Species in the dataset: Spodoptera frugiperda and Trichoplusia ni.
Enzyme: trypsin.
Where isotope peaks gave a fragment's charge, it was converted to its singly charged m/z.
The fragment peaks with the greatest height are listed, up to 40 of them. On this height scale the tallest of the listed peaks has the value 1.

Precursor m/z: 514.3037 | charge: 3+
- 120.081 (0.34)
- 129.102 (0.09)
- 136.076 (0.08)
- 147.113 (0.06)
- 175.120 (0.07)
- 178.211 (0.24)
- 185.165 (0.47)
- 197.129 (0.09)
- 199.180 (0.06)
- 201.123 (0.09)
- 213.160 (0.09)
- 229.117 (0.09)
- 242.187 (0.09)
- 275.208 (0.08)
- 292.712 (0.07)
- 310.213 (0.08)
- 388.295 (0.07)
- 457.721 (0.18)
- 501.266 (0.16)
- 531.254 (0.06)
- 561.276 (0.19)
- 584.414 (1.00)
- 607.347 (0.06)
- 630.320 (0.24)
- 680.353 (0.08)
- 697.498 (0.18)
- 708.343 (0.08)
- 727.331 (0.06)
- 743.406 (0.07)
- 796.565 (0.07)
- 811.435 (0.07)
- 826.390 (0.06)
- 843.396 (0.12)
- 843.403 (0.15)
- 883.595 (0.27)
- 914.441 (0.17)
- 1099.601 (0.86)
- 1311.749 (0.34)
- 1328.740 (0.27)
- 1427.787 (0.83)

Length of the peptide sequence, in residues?
It has 14 residues.

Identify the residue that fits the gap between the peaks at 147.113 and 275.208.
Measured gap 128.095 versus residue mass 128.095: a match to lysine (K).

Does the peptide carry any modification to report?
No, nothing to report.

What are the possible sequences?
LVDSNESVIPVLKK
Match confidence: 0.99
Alternative assignments: none

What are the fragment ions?
* 584.414 = y5
* 185.165 = a2
* 883.595 = y8
* 1328.740 = y12
* 697.498 = y6
* 242.187 = internal-LK
* 129.102 = y1-H2O
* 213.160 = b2
* 197.129 = internal-PV
* 310.213 = internal-VIP
* 275.208 = y2
* 796.565 = y7
* 292.712 = y5^2
* 388.295 = y3
* 727.331 = b7-H2O
* 147.113 = y1
* 826.390 = b8-H2O

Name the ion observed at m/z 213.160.
For m/z 213.160, the assignment is b2: the first 2 residues (LV), charge 1+.